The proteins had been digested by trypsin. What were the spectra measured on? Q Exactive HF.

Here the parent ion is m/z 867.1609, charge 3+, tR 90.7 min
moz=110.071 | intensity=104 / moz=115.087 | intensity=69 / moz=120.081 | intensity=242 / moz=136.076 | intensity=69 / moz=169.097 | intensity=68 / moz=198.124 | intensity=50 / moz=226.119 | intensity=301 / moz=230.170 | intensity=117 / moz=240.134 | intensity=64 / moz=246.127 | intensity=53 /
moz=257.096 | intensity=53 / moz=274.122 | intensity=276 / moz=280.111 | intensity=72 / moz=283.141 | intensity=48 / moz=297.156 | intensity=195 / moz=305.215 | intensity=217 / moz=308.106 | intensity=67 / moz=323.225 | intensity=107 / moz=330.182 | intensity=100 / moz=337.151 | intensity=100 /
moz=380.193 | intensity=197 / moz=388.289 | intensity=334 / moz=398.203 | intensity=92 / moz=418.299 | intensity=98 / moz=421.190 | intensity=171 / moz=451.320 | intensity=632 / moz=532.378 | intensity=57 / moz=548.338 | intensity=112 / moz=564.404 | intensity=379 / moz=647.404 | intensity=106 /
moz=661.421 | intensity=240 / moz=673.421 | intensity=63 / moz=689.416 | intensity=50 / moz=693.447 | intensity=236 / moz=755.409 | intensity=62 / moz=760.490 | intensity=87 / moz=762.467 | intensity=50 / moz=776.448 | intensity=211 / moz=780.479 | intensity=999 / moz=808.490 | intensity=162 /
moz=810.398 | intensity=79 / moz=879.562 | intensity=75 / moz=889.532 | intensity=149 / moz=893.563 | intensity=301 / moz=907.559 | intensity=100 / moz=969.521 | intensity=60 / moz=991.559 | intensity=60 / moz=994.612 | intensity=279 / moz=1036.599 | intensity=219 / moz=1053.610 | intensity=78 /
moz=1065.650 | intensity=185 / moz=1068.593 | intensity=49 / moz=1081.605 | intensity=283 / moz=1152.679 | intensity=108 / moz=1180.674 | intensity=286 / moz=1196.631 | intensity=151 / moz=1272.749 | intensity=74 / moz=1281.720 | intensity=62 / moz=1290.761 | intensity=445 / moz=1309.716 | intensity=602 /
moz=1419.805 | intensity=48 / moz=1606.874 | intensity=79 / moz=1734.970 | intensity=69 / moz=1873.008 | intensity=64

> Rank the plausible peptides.
LC[+57.0215]FLDK[+304.2071]VEPQATISEIK[+304.2071]
Certainty: 0.99

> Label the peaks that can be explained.
Imm-F at 120.081 | int(PQ-CO) at 198.124 | int(PQ) at 226.119 | a2 at 246.127 | b2 at 274.122 | int(C[+57.0215]F-CO) at 280.111 | int(PQA) at 297.156 | cleaved tag at 305.215 | int(C[+57.0215]F) at 308.106 | int(PQAT) at 398.203 | b3 at 421.190 | y1 at 451.320 | int(K[+304.2071]V) at 532.378 | int(DK[+304.2071]) at 548.338 | y2 at 564.404 | int(DK[+304.2071]V) at 647.404 | int(LDK[+304.2071]) at 661.421 | y3 at 693.447 | int(LDK[+304.2071]V) at 760.490 | y4-H2O at 762.467 | int(DK[+304.2071]VE) at 776.448 | y4 at 780.479 | int(FLDK[+304.2071]) at 808.490 | y5 at 893.563 | y6 at 994.612 | a6 at 1053.610 | y7 at 1065.650 | b6 at 1081.605 | a7 at 1152.679 | b7 at 1180.674 | y9-H2O at 1272.749 | a8 at 1281.720 | y9 at 1290.761 | b8 at 1309.716 | y10 at 1419.805

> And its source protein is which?
Very-long-chain enoyl-CoA reductase (Tecr, Q64232), residues 17 to 33.